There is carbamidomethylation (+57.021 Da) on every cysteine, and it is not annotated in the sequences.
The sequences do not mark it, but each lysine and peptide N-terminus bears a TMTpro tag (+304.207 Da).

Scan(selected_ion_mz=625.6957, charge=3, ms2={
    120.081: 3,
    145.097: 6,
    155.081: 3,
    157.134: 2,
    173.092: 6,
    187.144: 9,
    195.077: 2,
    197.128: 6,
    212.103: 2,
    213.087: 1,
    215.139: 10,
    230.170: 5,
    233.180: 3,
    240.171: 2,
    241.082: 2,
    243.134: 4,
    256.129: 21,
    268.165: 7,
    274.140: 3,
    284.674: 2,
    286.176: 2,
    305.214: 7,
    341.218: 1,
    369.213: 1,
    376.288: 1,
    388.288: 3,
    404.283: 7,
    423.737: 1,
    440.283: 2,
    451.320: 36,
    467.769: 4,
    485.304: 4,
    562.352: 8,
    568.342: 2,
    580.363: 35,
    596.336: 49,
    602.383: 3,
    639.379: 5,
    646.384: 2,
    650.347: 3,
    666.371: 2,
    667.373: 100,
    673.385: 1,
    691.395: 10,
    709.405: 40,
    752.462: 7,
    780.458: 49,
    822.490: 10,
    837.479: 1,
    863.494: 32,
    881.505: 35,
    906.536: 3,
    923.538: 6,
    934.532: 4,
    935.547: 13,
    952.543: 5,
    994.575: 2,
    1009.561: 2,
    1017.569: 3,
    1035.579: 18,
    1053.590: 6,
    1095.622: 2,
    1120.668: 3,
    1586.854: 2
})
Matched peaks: 145.097: int(TA-CO), 155.081: int(TA-H2O), 173.092: int(TA), 187.144: int(IT-CO), 197.128: int(IT-H2O), 215.139: int(IT), 243.134: int(LE), 256.129: int(TAT-H2O), 268.165: int(AIT-H2O), 274.140: int(TAT), 286.176: int(AIT), 305.214: tag ion, 440.283: a1, 451.320: y1, 562.352: y2-H2O, 568.342: a2, 580.363: y2, 596.336: b2, 639.379: a3, 650.347: b3-NH3, 667.373: b3, 691.395: y3-H2O, 709.405: y3, 752.462: a4, 780.458: b4, 822.490: y4, 863.494: b5-H2O, 881.505: b5, 923.538: y5, 934.532: b6-H2O, 952.543: b6, 994.575: y6, 1035.579: b7-H2O, 1053.590: b7, 1095.622: y7
Candidate peptides:
* YQAITATLEEK (confidence 99%)
Mods: only the fixed ones | Theoretical neutral mass: 1874.0646 Da | Explained intensity: 87% | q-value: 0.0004 | Protein match: Large ribosomal subunit protein uL13 (RPL13A, A0A9F2QZI8) | Protein positions: 149-159

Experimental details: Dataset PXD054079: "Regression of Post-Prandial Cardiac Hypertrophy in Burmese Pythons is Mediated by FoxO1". The biological source of the sample is Python bivittatus. Sample conditions: material: heart ventricle tissue; mixed: pooled feeding timepoints (TMT multiplex). Digested with trypsin. The measurements were made on Q Exactive HF-X. Fragment peaks have been charge-reduced to 1+ wherever their charge could be determined.